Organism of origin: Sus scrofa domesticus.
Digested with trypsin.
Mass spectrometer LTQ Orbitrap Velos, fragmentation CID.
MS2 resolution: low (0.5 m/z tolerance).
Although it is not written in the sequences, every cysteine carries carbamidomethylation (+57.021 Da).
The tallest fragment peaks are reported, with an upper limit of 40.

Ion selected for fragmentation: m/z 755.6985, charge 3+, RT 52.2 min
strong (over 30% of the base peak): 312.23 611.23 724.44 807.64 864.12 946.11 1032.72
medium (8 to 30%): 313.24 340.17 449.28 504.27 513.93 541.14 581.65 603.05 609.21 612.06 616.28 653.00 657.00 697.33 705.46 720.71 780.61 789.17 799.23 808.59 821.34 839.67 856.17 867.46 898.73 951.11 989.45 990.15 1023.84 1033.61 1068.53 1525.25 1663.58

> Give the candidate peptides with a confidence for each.
SNSSYLGFAEEEKVLSPDHR
Assignment confidence: 99%

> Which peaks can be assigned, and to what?
y2 312.23; y9^2 541.14; y5 611.23; y5 isotope 612.06; y12^2 705.46; y6 724.44; y14^2 807.64; y15^2 864.12; y17^2 989.45; y18-H2O^2 or y18-NH3^2 1023.84; y18^2 1032.72

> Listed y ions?
y2, y5, y6, y9, y12, y14, y15, y17 and y18.